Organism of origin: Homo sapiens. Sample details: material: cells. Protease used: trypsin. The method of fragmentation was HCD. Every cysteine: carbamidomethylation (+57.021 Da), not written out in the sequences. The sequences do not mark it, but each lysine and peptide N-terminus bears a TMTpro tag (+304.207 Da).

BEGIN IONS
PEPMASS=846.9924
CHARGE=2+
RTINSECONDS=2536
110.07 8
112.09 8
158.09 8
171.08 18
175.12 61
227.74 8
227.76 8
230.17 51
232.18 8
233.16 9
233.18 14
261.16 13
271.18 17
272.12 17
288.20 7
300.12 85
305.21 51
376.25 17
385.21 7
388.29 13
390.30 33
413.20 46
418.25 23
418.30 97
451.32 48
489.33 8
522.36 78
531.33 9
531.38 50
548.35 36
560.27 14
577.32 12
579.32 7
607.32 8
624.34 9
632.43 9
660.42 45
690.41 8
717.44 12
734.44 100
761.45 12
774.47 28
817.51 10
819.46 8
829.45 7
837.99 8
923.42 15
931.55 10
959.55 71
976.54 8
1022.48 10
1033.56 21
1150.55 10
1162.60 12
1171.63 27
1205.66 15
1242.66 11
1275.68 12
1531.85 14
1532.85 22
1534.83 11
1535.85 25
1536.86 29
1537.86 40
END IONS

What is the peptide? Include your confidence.
1. LLEGGANPDAK (99%)

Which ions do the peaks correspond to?
m/z 734.44: y4
m/z 418.30: b1
m/z 522.36: y2
m/z 959.55: b7
m/z 305.21: cleaved tag
m/z 531.38: b2
m/z 451.32: y1
m/z 660.42: b3
m/z 390.30: a1
m/z 774.47: b5
m/z 1171.63: b9
m/z 1033.56: y8
m/z 1275.68: y10
m/z 717.44: b4
m/z 1162.60: y9
m/z 1242.66: b10
m/z 931.55: a7
m/z 632.43: a3
m/z 976.54: y7
m/z 837.99: p-H2O 2+

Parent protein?
26S proteasome non-ATPase regulatory subunit 10 (PSMD10, O75832), residues 125 to 135.

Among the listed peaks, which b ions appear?
b1, b2, b3, b4, b5, b7, b9 and b10.